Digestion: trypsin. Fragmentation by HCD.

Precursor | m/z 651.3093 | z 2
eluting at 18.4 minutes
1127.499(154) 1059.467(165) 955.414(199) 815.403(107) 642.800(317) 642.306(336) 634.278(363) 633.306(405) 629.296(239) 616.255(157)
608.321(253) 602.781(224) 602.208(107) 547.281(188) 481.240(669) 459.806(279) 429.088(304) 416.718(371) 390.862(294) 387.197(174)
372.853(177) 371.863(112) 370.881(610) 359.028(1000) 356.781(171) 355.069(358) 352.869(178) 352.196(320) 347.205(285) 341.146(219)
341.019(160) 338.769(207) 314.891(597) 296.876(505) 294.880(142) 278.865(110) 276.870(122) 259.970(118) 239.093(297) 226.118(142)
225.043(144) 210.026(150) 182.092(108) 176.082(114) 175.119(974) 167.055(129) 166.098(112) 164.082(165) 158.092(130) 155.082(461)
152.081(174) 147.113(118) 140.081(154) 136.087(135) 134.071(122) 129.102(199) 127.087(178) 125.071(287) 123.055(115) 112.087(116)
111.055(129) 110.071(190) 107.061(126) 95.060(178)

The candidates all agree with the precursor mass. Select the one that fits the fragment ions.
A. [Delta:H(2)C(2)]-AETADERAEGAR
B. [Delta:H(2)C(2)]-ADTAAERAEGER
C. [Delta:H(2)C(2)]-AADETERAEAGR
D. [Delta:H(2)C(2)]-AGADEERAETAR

Answer: D
In terms of matched b and y ions, the counts are 3 for A, 3 for B, 3 for C and 12 for D.

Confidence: 85%
Annotated peaks: imm. R-NH3 112.087, a2 127.087, b2 155.082, y1-NH3 158.092, y1 175.119, b3 226.118, b4 341.146, y3 347.205, y6++ 352.196, y7++ 416.718, y8++ 481.240, y5 547.281, y11++ 602.781, precursor-H2O++ 642.306, precursor-NH3++ 642.800, y7-NH3 815.403, b9 955.414, y9-NH3 1059.467, b11 1127.499